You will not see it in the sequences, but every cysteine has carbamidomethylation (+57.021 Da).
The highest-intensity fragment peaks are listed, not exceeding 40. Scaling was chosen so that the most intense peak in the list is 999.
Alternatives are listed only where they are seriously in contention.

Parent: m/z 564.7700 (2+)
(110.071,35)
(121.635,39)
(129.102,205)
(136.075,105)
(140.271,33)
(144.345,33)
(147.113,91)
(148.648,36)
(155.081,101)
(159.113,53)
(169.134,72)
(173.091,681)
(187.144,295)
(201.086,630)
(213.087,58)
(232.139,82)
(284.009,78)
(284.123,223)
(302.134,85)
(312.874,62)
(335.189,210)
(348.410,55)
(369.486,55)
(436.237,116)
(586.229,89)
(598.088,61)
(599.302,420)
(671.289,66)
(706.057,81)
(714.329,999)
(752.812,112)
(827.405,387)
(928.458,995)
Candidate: SLTLDYQCK at M+1
Confidence: 0.60
Not ruled out: nothing close
Measured neutral mass: 1127.525 Da (M+1 peak)
Peak identities: 129.102: y1-H2O, 136.075: immonium Y, 147.113: y1

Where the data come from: Species: Homo sapiens. Fragment ions were generated by HCD.